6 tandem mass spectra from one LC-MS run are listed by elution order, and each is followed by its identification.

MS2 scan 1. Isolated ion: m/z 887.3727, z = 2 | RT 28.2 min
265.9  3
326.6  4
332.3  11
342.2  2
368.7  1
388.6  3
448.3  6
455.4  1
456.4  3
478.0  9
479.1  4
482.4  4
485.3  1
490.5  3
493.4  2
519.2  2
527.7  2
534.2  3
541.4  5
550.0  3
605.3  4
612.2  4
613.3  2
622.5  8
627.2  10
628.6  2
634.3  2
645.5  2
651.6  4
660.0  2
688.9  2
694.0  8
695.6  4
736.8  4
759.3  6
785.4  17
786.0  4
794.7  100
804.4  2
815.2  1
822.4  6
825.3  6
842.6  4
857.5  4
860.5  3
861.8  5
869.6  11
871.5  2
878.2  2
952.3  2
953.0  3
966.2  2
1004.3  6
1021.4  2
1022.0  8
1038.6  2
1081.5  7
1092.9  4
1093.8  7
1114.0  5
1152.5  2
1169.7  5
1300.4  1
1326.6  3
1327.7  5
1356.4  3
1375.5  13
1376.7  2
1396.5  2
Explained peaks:
y4: 448.3
y5 +C[+71.0371]: 622.5
y7 +EA: 822.4
y13: 1375.5
y15²⁺ +PD: 794.7
b5: 456.4
b11: 1081.5
b13 +AC[+71.0371]: 1326.6
y5-NH3: 605.3
y7-H2O: 804.4
y15-H2O²⁺: 785.4
Sequence: ADPDGPEAQAEAC[+71.0371]SGER, probable, 90%

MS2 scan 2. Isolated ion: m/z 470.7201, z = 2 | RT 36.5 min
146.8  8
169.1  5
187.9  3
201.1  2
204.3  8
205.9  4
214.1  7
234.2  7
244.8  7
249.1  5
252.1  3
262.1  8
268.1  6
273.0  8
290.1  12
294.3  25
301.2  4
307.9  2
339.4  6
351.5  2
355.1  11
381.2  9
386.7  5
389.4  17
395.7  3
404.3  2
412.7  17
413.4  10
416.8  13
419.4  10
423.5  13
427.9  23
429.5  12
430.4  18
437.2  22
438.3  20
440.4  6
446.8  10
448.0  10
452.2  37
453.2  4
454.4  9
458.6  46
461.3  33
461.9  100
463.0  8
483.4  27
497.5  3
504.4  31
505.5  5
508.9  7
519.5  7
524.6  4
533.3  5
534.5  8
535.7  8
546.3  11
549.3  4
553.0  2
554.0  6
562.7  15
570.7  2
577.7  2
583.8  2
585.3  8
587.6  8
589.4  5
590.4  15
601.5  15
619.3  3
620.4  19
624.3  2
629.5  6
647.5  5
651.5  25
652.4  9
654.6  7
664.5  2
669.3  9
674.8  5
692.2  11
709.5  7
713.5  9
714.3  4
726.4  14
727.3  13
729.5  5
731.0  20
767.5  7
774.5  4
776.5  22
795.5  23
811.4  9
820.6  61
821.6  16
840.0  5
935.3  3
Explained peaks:
y2 +M[+15.9949]K: 294.3
y4 +PI: 504.4
y5 +F: 651.5
b2 +C[+71.0371]D: 290.1
b3 +F: 437.2
b4 +P: 534.5
b5 +I: 647.5
b5-H2O: 629.5
b6-H2O: 776.5
a2: 262.1
precursor-H2O²⁺: 461.9
y4+i: 505.5
y5+i: 652.4
Sequence: C[+71.0371]DFPIM[+15.9949]K, probable, 90%

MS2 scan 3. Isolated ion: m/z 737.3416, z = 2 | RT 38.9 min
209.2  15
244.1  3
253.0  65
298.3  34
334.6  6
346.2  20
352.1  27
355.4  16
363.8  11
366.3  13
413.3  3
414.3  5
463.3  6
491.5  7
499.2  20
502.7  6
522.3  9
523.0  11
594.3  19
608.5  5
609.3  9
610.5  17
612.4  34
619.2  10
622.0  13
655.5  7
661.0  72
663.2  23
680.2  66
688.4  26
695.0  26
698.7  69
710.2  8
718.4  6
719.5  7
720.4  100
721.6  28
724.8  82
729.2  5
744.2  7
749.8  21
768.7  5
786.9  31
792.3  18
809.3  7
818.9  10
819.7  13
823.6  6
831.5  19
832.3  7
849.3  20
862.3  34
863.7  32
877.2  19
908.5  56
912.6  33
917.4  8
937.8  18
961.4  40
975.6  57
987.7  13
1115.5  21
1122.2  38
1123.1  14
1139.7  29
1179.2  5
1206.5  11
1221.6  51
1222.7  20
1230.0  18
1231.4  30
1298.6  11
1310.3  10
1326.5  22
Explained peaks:
y2 +PK: 244.1
y6: 688.4
y7 +C[+71.0371]: 862.3
y8 +L: 975.6
y9 +F: 1122.2
y10 +V: 1221.6
y11²⁺ +H: 680.2
b2 +DH: 253.0
b3 +V: 352.1
b4 +F: 499.2
b5 +L: 612.4
b5-H2O: 594.3
y9+i: 1123.1
y10+i: 1222.7
Sequence: DHVFLC[+71.0371]EGEEPK, probable, 90%

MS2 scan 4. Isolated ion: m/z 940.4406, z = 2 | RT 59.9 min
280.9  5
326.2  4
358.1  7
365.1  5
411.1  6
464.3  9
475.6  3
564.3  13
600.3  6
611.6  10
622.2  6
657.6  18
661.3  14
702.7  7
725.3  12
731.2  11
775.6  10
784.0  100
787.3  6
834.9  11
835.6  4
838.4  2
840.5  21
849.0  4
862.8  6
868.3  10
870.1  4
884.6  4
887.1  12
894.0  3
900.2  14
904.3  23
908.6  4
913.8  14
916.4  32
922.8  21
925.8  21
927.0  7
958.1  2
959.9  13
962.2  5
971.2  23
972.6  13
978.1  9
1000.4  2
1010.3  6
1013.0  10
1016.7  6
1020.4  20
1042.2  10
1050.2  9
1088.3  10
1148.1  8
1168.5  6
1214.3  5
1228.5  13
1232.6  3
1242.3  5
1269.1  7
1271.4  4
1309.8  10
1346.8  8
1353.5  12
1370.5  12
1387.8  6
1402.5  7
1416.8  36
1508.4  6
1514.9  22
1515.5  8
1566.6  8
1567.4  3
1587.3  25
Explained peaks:
y3 +AM[+15.9949]K: 365.1
y4 +V: 464.3
y6 +NF: 725.3
y7 +I: 838.4
y11: 1370.5
y13 +PV: 1566.6
y13²⁺: 784.0
b4: 411.1
b8: 868.3
b9 +C[+71.0371]: 1042.2
b12 +INF: 1416.8
b13 +V: 1515.5
y11-NH3: 1353.5
Sequence: [+42.0106]-AAEPVEDNC[+71.0371]INFVAM[+15.9949]K, probable, 90%

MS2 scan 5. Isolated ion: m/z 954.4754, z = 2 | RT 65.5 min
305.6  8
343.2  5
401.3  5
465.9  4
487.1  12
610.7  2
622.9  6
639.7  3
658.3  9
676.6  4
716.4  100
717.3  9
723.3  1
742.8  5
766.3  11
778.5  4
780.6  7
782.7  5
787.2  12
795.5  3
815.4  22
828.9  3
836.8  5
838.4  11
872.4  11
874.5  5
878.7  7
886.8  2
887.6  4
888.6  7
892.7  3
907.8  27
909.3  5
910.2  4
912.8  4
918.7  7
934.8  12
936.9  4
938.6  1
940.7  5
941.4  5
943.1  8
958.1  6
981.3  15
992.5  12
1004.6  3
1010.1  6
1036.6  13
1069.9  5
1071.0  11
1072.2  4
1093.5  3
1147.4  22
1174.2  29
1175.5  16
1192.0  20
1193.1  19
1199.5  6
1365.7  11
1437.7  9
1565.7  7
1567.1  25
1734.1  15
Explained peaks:
y3 +PAR: 343.2
y6 +PFE: 716.4
y7 +V: 815.4
y8 +A: 886.8
y11 +EAL: 1199.5
b8: 838.4
b9 +A: 909.3
b11 +LA: 1093.5
b15: 1565.7
b17 +PA: 1734.1
b10-H2O: 1004.6
y6+i: 717.3
b9+i: 910.2
Sequence: LSYC[+71.0371]GGGEALAVPFEPAR, probable, 90%

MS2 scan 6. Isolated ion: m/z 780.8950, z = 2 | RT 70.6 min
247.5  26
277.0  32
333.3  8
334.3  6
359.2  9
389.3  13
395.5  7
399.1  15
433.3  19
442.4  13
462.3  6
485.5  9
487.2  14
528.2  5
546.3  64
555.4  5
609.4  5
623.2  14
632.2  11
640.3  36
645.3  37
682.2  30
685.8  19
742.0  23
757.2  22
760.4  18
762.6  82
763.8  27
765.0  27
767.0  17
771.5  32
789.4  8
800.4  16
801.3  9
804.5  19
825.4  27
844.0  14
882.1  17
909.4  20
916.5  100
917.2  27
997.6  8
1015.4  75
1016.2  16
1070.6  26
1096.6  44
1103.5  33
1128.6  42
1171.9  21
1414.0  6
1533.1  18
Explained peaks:
y3 +GEK: 333.3
y4 +E: 462.3
y8: 916.5
y9 +V: 1015.4
y10 +I: 1128.6
b4: 433.3
b5 +I: 546.3
b6 +V: 645.3
b7 +D: 760.4
y9-H2O: 997.6
b5-H2O: 528.2
precursor-H2O²⁺: 771.5
y9+i: 1016.2
Sequence: GDFLIVDPIEEGEK, probable, 90%
Monoisotopic mass: 1559.7719 Da; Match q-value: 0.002

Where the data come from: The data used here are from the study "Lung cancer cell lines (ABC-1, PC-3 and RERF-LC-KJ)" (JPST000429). Species of origin: Homo sapiens. The sample: strain: ABC-1; material: cells; health: lung adenocarcinoma. The peptides result from digestion with trypsin. Data were collected with CID fragmentation on LTQ Orbitrap. MS2 resolution: low (0.5 m/z tolerance).